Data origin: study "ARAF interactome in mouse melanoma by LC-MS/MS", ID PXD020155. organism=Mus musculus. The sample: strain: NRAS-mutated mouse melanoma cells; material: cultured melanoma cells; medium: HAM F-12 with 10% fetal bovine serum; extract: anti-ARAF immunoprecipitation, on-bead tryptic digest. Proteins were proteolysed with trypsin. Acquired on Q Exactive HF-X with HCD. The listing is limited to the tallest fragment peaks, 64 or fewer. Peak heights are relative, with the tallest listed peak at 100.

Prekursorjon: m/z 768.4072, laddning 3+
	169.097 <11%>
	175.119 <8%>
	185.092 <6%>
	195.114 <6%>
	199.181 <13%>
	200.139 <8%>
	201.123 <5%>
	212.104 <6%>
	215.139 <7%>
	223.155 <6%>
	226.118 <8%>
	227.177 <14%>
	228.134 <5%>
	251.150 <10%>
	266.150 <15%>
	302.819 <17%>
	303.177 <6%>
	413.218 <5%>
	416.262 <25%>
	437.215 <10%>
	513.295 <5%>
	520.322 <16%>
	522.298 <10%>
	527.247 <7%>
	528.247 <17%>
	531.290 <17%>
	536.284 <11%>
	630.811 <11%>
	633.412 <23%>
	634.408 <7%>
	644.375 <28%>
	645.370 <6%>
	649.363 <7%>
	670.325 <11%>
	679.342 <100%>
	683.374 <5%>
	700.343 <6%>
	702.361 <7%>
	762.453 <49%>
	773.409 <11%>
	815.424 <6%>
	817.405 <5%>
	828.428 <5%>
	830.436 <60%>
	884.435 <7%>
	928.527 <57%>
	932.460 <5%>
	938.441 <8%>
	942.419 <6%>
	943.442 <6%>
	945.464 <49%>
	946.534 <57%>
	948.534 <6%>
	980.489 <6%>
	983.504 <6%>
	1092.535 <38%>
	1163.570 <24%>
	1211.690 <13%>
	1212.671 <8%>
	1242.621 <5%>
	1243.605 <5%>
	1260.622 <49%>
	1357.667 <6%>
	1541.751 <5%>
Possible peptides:
1) ILVGHLEPSPPAFDGELDLQR (confidence 0.99)
Modifications: none; Calculated mass: 2302.1957 Da; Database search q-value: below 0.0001; Order not shown by the fragments: V3-H5, P8-S9
Peaks accounted for: 169.097 (int(PA)); 175.119 (y1); 185.092 (int(PS)); 195.114 (int(PP)); 199.181 (a2); 223.155 (int(HL-CO)); 227.177 (b2); 251.150 (int(HL)); 266.150 (y4 2+); 303.177 (y2); 413.218 (int(PPAF)); 416.262 (y3); 437.215 (int(GHLE)); 513.295 (b10-H2O 2+); 520.322 (b5); 522.298 (b10 2+); 528.247 (int(PPAFD)); 531.290 (y4); 630.811 (y11 2+); 633.412 (b6); 644.375 (y5); 670.325 (y12-H2O 2+); 679.342 (y12 2+); 762.453 (b7); 773.409 (y6); 830.436 (y7); 928.527 (b9-H2O); 945.464 (y8); 946.534 (b9); 980.489 (y18-H2O 2+); 1092.535 (y9); 1163.570 (y10); 1211.690 (b12); 1242.621 (y11-H2O); 1243.605 (y11-NH3); 1260.622 (y11); 1357.667 (y12); 1541.751 (y14)